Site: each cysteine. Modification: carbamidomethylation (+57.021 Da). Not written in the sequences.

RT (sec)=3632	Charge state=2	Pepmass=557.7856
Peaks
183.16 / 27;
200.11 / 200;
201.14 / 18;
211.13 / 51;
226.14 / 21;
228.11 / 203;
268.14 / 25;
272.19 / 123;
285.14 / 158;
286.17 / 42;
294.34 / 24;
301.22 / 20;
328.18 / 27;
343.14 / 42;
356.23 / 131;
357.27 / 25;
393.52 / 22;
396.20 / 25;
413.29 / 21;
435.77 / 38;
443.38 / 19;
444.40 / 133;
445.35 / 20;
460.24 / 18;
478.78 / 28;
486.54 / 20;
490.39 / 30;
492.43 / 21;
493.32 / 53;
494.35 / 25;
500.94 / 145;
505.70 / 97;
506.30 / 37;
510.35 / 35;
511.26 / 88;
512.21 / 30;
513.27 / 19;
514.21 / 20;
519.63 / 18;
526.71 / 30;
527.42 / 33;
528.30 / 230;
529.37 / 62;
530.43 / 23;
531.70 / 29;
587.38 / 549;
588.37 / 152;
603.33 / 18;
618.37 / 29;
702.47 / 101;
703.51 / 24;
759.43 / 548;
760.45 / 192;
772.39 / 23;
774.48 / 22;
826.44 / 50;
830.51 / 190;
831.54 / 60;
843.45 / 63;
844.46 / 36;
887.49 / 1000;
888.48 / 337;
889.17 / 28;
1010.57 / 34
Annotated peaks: a2 200.11; b2-NH3 211.13; b2 228.11; b3-NH3 268.14; y2 272.19; b3 285.14; y5(2+) 294.34; a4 328.18; b4 356.23; b4 iso1 357.27; b5-NH3 396.20; b5 413.29; y9(2+) 444.40; y4 490.39; y10(2+) 500.94; b6-H2O 510.35; b6-NH3 511.26; b6-NH3 iso1 512.21; b6 528.30; b6 iso1 529.37; y5 587.38; y5 iso1 588.37; y6 702.47; y6 iso1 703.51; y7 759.43; y7 iso1 760.45; b8 772.39; b9-NH3 826.44; y8 830.51; y8 iso1 831.54; b9 843.45; b9 iso1 844.46; y9 887.49; y9 iso1 888.48
Possible sequences:
* NLGAGDPFAPR: very high
Modified residues: none
Elemental formula: C49H75N15O15
Monoisotopic mass: 1113.5567 Da
Intensity explained: 85%
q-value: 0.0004
Stretches of unproven order: P10-R11

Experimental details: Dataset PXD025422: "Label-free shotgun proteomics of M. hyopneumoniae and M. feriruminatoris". Species listed for the study: Mesomycoplasma hyopneumoniae 232 and Mycoplasma feriruminatoris. Sample conditions: strain: 232; material: cells; medium: Hayflick medium without glucose with 0.5% sodium pyruvate; time: 48 h growth. Digested with trypsin. The spectra come from LTQ Orbitrap Velos, and fragmentation was by CID. Fragment masses are of low resolution, good to about 0.5 m/z.